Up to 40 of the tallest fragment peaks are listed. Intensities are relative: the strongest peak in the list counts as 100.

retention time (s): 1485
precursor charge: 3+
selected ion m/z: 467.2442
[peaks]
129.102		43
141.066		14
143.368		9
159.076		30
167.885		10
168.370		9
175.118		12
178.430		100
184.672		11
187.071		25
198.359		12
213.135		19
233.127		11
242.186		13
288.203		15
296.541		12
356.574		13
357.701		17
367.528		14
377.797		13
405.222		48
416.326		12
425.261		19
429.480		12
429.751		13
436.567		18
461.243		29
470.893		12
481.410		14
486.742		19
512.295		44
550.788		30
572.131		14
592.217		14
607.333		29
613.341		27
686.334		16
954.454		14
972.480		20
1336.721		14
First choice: GEIKEETTSHLR
P(correct): 99%
Close rivals: none in contention
Modifications: none; Mass error: +0.3 ppm; Backbone bonds with an ion: 9 of 11
Labelled peaks: y10^3 405.222 | y4 512.295 | y9^2 550.788 | a2 159.076 | prec-H2O^3 461.243 | y10^2 607.333 | y5 613.341 | b2 187.071 | y8 972.480 | y3 425.261 | y8^2 486.742 | y3^2 213.135 | y6^2 357.701 | b6 686.334 | y2 288.203 | y8-H2O 954.454 | y9^3 367.528 | int IK 242.186 | y1 175.118

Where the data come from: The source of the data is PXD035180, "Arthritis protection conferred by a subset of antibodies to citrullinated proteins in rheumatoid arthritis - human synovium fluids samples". Species sampled: Homo sapiens. Experimental condition: material: synovial fluid, immunoprecipitated; clinical group: rheumatoid arthritis. Peptides were generated by digestion with trypsin. Instrument used: Orbitrap Fusion Lumos. Fragmentation used: HCD.